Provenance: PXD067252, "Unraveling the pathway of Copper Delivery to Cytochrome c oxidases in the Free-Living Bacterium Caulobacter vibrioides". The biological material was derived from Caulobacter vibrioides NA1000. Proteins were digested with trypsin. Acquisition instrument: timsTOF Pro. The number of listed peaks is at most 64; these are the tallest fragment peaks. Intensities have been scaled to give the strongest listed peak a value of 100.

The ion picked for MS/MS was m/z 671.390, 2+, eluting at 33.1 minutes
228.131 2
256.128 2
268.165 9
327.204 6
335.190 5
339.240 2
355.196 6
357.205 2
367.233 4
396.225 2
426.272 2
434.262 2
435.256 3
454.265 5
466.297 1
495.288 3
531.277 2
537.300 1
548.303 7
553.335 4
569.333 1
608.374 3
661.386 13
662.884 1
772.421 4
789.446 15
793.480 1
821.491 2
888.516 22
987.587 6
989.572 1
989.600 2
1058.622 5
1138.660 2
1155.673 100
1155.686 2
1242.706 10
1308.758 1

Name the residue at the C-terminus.
K, that is, lysine.

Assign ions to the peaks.
335.190 (y3 +TSK), 434.262 (y4 +V), 548.303 (y5 +N), 661.386 (y6 +I), 789.446 (y7 +Q), 888.516 (y8 +V), 987.587 (y9 +V), 1058.622 (y10 +A), 1155.673 (y11 +P), 1242.706 (y12 +S), 355.196 (b4), 454.265 (b5 +V), 553.335 (b6 +V), 531.277 (y5-17), 772.421 (y7-17), 1138.660 (y11-17), 569.333 (y11-18(2+)), 989.572 (b10-18), 327.204 (a4), 426.272 (a5), 662.884 (p-17(2+)), 256.128 (int(SPA)), 268.165 (int(PAV)), 367.233 (int(PAVV)), 608.374 (int(PAVVQI))

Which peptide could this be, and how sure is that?
VSPAVVQINVTSK
Conf.: 0.99
Not ruled out: nothing close

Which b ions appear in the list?
b4, b5 and b6.

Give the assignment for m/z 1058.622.
m/z 1058.622 is assigned as y10, that is, the last 10 residues (AVVQINVTSK), charge 1+.